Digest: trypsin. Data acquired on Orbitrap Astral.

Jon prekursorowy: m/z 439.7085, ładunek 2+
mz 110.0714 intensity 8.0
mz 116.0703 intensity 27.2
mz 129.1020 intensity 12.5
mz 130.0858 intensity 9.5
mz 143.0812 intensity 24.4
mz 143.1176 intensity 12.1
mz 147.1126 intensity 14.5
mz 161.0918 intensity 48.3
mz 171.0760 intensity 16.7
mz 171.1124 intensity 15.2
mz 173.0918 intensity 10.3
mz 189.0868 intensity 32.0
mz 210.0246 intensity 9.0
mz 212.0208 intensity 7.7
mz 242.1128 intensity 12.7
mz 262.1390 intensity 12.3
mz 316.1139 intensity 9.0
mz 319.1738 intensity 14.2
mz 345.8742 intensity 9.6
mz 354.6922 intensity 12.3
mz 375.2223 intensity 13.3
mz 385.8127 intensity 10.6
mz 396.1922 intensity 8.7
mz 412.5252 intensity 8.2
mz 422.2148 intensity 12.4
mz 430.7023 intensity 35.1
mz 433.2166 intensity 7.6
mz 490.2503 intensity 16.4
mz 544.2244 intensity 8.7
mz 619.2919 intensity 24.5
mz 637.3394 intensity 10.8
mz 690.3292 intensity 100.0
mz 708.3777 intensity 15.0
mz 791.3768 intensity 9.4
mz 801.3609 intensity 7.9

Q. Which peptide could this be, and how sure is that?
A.
1. STAEDIDK (99%)

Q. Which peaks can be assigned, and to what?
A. 147.1126 y1, 262.1390 y2, 375.2223 y3, 490.2503 y4, 619.2919 y5, 690.3292 y6, 791.3768 y7, 396.1922 y7 2+, 189.0868 b2, 129.1020 y1-H2O, 130.0858 y1-NH3, 171.0760 b2-H2O, 242.1128 b3-H2O, 161.0918 a2, 430.7023 prec-H2O 2+, 173.0918 internal TA, 316.1139 internal AED

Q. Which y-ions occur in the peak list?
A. y1, y2, y3, y4, y5, y6 and y7.

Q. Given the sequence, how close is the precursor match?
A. theoretical_mz=439.7087; error=-0.5 ppm.

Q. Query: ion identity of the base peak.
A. Assignment for m/z 690.3292: y6, i.e. the last 6 residues (AEDIDK), charge 1+.